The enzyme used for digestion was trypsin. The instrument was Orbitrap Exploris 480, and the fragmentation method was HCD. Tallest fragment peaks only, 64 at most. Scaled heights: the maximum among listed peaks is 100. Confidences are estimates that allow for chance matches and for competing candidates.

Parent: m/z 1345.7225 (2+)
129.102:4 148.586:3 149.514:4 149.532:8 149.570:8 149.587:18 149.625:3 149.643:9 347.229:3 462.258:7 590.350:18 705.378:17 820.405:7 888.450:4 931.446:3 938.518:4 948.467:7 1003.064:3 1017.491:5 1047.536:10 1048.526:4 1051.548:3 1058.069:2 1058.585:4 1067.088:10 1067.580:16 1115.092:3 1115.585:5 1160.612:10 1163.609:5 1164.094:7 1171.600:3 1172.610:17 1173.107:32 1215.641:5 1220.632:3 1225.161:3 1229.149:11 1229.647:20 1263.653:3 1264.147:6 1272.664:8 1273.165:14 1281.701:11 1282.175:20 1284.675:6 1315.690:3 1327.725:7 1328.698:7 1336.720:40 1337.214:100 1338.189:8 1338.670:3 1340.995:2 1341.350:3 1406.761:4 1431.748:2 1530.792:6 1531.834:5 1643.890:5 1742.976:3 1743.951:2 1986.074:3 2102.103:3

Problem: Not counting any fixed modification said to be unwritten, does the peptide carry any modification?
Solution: No reportable modification.

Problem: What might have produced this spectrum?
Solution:
- EITVDEEARKIFVIVQDDKDLSK, probability 99%

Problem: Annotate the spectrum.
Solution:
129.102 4 y1-H2O
148.586 3 none
149.514 4 none
149.532 8 none
149.570 8 none
149.587 18 none
149.625 3 none
149.643 9 none
347.229 3 y3
462.258 7 y4
590.350 18 y5
705.378 17 y6
820.405 7 y7
888.450 4 none
931.446 3 y8-NH3
938.518 4 none
948.467 7 y8
1003.064 3 none
1017.491 5 none
1047.536 10 y9
1048.526 4 none
1051.548 3 none
1058.069 2 y18-H2O(2+)
1058.585 4 y18-NH3(2+)
1067.088 10 y18(2+)
1067.580 16 y18(2+) 13C
1115.092 3 b19(2+)
1115.585 5 y19-H2O(2+)
1160.612 10 y10
1163.609 5 b20-H2O(2+)
1164.094 7 b20-NH3(2+)
1171.600 3 b10
1172.610 17 b20(2+)
1173.107 32 b20(2+) 13C
1215.641 5 y21-H2O(2+)
1220.632 3 b21-NH3(2+)
1225.161 3 none
1229.149 11 b21(2+)
1229.647 20 b21(2+) 13C
1263.653 3 b22-H2O(2+)
1264.147 6 b22-NH3(2+)
1272.664 8 b22(2+)
1273.165 14 b22(2+) 13C
1281.701 11 none
1282.175 20 none
1284.675 6 b11
1315.690 3 none
1327.725 7 none
1328.698 7 none
1336.720 40 p-H2O(2+)
1337.214 100 p-NH3(2+)
1338.189 8 none
1338.670 3 none
1340.995 2 none
1341.350 3 none
1406.761 4 y12
1431.748 2 b12
1530.792 6 b13
1531.834 5 none
1643.890 5 b14
1742.976 3 b15
1743.951 2 none
1986.074 3 b17
2102.103 3 none

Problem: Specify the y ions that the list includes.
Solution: y3, y4, y5, y6, y7, y8, y9, y10, y12 and y18.

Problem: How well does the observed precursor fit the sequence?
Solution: m/z (calc) = 1345.7160; error = +4.8 ppm.